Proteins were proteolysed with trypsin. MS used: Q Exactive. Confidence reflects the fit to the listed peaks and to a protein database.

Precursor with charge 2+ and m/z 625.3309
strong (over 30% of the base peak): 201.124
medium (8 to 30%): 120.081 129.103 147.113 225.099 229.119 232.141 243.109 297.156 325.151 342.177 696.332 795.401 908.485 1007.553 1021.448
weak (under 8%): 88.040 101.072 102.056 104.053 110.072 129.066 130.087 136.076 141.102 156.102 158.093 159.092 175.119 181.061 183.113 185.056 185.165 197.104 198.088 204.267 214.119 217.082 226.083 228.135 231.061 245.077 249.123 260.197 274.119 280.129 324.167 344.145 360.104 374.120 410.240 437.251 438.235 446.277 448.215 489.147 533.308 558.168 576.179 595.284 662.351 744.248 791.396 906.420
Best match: QNVLVTFTDGR
Reliability: near certain
Modified residues: none | Chemical formula: C54H88N16O18 | Monoisotopic mass: 1248.6463 Da | Explained intensity: 67% | Order not fixed by the main ion series: Q1-N2, T8-D9
Peak annotations: 88.040 immonium D | 101.072 a1 | 120.081 immonium F | 158.093 y1-NH3 | 175.119 y1 | 183.113 int(VT-H2O) | 201.124 int(VT) | 214.119 int(NV) | 217.082 int(TD) | 225.099 b2-H2O | 226.083 b2-NH3 | 232.141 y2 | 243.109 b2 | 249.123 int(TF) | 324.167 b3-H2O | 325.151 b3-NH3 | 342.177 b3 | 437.251 b4-H2O | 438.235 b4-NH3 | 448.215 y4 | 595.284 y5 | 696.332 y6 | 795.401 y7 | 908.485 y8 | 1007.553 y9
Further peaks fit a co-eluting peptide: DLDDEESWIK, charge 2, m/z 625.28; its peaks: 147.113 y1 | 229.119 b2 | 260.197 y2 | 344.145 b3 | 446.277 y3 | 533.308 y4 | 662.351 y5 | 791.396 y6 | 906.420 y7 | 1021.448 y8